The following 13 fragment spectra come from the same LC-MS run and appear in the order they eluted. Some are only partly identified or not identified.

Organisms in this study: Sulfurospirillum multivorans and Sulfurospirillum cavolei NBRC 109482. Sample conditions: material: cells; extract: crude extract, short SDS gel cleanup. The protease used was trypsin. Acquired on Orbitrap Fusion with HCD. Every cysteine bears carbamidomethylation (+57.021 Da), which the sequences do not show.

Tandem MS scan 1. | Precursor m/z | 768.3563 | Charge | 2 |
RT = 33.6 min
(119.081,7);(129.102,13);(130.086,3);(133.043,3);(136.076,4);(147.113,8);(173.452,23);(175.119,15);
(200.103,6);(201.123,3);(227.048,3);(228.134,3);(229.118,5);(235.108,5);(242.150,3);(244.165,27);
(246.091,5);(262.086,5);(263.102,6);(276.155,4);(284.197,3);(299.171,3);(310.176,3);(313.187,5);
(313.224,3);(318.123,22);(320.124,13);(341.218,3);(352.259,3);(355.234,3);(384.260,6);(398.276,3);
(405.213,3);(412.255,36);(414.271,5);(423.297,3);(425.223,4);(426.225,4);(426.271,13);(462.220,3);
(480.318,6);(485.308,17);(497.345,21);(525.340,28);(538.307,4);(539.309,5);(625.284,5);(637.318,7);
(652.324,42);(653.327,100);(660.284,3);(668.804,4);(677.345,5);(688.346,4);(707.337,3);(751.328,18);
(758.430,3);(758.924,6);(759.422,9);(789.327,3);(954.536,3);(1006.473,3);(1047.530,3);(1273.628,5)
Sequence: unassigned

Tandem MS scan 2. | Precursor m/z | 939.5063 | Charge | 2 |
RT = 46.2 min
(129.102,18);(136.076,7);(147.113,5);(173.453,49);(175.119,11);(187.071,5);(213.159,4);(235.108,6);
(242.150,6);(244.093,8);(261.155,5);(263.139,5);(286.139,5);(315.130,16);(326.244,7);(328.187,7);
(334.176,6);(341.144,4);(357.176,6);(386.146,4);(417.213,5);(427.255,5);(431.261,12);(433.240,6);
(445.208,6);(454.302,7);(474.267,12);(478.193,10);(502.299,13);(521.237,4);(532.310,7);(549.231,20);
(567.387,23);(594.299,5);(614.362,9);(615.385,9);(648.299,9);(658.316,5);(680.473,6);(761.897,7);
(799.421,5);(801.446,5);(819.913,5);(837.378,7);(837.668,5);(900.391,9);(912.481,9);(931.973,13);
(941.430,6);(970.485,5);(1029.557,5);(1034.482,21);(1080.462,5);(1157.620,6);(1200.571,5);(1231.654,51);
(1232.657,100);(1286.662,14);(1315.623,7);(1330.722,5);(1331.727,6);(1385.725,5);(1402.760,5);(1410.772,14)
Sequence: not identified

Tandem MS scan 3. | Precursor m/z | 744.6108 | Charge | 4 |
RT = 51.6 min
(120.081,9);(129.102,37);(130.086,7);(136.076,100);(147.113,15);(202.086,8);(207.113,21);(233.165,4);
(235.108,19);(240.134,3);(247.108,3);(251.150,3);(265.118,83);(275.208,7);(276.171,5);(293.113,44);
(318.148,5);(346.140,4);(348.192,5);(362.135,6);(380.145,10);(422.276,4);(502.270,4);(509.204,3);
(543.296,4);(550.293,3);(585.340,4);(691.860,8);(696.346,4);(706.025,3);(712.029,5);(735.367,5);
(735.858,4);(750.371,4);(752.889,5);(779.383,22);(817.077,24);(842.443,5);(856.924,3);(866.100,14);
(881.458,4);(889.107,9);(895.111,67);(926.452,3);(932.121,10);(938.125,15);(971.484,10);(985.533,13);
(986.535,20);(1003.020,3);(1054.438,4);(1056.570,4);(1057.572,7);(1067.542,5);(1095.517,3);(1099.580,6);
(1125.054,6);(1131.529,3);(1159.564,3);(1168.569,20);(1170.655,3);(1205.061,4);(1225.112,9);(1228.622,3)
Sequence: unassigned

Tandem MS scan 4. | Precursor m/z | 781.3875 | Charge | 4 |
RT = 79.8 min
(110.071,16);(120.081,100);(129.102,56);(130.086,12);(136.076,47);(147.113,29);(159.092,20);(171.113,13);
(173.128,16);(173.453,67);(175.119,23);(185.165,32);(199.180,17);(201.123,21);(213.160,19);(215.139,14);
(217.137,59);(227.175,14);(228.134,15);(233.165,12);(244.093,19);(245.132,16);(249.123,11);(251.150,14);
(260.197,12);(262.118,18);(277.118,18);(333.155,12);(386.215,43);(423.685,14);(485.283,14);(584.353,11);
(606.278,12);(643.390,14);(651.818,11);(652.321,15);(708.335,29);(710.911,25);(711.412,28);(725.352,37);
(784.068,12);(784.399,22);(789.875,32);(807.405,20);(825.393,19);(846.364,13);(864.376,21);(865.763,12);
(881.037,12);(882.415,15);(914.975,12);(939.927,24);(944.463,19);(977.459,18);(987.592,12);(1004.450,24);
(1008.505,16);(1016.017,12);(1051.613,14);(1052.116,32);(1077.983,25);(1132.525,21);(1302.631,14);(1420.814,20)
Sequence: not identified

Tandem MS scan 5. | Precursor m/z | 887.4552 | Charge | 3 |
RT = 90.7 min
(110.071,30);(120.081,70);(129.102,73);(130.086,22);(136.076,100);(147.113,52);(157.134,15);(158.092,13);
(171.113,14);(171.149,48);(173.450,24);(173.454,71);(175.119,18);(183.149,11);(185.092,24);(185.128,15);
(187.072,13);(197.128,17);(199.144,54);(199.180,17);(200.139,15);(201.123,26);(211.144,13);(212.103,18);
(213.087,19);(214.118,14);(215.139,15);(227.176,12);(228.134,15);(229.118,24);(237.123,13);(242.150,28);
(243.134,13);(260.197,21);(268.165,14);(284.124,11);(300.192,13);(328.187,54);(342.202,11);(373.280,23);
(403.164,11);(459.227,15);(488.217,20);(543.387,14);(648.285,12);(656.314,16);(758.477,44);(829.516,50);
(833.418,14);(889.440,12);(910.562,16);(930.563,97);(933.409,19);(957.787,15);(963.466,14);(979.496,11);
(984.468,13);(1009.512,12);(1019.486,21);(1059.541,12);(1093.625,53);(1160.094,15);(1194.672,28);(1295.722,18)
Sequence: no reliable match

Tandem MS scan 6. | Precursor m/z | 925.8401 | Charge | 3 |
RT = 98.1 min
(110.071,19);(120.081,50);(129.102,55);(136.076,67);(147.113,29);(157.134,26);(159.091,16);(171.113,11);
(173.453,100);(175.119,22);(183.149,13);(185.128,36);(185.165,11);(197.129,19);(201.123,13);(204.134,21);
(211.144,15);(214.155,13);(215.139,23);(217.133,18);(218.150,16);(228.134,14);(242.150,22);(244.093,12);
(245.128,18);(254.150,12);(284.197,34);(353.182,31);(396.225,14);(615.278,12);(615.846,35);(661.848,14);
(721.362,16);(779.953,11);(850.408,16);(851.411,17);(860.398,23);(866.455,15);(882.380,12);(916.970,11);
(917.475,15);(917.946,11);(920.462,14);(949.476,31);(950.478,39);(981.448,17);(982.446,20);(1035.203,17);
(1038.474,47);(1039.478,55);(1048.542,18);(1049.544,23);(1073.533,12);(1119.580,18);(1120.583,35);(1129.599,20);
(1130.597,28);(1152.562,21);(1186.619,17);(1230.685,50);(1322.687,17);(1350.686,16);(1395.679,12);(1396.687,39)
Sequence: not identified

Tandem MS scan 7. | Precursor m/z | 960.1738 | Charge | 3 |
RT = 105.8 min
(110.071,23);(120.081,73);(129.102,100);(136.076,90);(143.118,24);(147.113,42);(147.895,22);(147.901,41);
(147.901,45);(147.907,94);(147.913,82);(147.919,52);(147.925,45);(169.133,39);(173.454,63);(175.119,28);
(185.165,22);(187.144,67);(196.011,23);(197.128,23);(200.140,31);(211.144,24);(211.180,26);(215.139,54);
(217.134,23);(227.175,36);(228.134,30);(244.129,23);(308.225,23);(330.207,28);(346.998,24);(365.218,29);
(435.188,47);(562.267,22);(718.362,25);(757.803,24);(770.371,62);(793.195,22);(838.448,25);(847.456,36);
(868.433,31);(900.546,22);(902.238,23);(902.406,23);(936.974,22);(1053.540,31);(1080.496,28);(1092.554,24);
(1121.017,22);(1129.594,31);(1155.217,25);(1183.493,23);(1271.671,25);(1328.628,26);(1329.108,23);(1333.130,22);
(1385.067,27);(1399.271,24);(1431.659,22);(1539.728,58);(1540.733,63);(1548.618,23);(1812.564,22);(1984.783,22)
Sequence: no peptide assigned

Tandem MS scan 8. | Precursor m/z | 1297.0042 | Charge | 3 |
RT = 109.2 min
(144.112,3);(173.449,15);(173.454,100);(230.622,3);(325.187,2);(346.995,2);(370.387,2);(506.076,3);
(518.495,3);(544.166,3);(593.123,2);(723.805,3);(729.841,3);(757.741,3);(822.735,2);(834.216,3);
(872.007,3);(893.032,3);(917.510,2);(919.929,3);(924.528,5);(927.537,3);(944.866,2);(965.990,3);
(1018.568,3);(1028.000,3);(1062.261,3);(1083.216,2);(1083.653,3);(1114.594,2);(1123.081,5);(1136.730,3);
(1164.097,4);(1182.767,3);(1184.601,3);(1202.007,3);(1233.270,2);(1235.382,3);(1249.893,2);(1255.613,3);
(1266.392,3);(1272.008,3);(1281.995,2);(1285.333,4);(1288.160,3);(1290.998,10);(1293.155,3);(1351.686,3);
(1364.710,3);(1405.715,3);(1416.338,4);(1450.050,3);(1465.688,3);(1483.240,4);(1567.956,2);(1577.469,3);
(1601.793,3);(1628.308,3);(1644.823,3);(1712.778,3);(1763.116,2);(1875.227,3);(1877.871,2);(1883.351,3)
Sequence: no confident match

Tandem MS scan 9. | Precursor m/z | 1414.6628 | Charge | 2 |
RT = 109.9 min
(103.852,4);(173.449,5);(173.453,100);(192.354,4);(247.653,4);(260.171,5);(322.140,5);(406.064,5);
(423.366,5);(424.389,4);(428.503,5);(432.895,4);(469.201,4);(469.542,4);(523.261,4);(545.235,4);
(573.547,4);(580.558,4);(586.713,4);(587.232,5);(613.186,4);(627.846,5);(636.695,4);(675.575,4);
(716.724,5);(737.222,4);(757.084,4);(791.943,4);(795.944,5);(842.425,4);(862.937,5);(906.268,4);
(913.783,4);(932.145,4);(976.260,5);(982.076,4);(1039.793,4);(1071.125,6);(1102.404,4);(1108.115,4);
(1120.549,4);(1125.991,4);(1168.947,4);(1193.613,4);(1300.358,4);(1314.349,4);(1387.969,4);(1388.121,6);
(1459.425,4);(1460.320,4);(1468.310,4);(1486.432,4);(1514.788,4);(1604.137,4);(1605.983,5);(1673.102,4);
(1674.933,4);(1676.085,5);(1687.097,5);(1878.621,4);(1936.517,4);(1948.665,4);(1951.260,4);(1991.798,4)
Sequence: unidentified

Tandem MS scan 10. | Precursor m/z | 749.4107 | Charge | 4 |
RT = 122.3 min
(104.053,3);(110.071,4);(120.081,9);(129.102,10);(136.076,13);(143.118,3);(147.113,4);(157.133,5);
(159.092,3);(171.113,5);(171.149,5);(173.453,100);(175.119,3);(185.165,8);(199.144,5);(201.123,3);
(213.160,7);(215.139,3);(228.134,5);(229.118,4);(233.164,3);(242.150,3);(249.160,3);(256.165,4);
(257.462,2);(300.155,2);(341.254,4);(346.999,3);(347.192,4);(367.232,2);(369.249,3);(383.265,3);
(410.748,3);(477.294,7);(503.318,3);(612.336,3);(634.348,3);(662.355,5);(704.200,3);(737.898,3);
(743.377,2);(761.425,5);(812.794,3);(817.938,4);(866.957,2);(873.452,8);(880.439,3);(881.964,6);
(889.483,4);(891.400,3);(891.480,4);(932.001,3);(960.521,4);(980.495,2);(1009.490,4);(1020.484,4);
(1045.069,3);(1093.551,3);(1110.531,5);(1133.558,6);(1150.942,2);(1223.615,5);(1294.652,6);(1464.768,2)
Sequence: no peptide assigned

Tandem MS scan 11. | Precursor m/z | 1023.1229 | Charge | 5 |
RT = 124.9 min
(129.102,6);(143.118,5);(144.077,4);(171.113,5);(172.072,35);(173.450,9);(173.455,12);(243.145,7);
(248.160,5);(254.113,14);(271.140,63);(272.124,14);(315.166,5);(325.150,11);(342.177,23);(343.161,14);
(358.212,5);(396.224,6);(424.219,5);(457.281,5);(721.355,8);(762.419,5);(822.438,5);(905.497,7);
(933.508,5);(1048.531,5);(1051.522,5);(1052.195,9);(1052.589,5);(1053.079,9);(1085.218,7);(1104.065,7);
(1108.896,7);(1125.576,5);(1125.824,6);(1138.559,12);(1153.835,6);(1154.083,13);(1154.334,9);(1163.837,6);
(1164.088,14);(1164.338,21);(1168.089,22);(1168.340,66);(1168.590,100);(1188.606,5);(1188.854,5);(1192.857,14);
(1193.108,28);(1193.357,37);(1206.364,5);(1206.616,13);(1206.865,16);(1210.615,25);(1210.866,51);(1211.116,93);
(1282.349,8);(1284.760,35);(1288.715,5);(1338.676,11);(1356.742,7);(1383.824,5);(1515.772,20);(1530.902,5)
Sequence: no peptide assigned

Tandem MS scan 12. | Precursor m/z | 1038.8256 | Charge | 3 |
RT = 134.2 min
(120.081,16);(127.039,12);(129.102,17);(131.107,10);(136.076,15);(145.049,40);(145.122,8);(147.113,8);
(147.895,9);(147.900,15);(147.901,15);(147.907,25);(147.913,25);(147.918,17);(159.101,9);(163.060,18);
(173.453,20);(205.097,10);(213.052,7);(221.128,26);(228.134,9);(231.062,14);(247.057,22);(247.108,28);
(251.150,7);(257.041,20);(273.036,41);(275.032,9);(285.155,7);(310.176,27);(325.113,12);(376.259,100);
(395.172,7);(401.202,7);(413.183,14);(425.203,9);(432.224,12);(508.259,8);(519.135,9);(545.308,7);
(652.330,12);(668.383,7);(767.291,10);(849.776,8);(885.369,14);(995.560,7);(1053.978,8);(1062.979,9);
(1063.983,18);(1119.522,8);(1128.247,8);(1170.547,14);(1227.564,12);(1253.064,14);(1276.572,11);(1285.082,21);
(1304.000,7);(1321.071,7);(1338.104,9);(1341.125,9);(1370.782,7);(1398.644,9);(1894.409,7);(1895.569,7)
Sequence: no confident match

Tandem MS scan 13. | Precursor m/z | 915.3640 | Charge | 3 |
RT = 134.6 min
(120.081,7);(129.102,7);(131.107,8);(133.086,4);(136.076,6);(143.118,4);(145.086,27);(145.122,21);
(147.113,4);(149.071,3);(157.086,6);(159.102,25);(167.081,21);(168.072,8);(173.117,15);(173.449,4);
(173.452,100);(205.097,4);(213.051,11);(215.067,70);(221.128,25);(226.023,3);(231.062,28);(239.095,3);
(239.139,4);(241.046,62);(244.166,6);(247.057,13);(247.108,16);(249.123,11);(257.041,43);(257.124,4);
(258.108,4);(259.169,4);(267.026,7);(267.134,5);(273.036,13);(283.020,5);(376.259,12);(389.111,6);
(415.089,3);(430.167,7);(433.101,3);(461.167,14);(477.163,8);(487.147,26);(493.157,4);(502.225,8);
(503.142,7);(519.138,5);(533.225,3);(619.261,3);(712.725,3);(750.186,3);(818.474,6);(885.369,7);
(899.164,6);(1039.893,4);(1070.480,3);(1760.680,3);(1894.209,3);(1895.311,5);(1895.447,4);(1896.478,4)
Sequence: unassigned